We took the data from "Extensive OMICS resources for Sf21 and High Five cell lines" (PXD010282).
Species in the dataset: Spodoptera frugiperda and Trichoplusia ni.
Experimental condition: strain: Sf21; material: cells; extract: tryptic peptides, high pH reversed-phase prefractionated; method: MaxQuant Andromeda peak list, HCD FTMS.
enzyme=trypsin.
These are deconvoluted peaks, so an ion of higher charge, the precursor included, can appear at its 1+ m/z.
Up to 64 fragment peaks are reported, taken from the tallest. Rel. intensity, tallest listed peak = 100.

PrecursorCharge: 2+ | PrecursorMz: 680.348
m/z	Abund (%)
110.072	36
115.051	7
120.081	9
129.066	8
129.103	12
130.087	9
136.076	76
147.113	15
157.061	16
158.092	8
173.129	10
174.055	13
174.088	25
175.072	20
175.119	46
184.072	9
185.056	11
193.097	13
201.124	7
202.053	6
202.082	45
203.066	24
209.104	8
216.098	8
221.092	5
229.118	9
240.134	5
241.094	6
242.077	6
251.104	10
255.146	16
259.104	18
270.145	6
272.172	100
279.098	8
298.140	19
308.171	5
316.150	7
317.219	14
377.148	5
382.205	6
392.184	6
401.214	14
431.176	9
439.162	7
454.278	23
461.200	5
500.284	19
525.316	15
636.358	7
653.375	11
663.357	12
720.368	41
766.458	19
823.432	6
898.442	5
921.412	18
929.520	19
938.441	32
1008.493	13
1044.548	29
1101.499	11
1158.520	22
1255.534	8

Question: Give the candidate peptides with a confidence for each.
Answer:
1. DSIDYLQAHGLK (99%)

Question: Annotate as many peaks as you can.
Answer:
imm. H 110.07
y1-H2O+ 129.10
y1-NH3+ 130.09
imm. Y 136.08
y1+ 147.11
a2+ 175.07
b2-H2O+ 185.06
b2+ 203.07
b3-H2O+ 298.14
int HGL 308.17
b3+ 316.15
y3+ 317.22
int IDY 392.18
b4+ 431.18
y4+ 454.28
y5+ 525.32
y6+ 653.38
y7+ 766.46
y8+ 929.52
y9+ 1044.55

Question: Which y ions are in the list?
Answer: y1, y3, y4, y5, y6, y7, y8 and y9.

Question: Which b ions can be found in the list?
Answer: b2, b3 and b4.

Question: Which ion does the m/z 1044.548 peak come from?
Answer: Identity of m/z 1044.548: y9+ - the last 9 residues (DYLQAHGLK), charge 1+.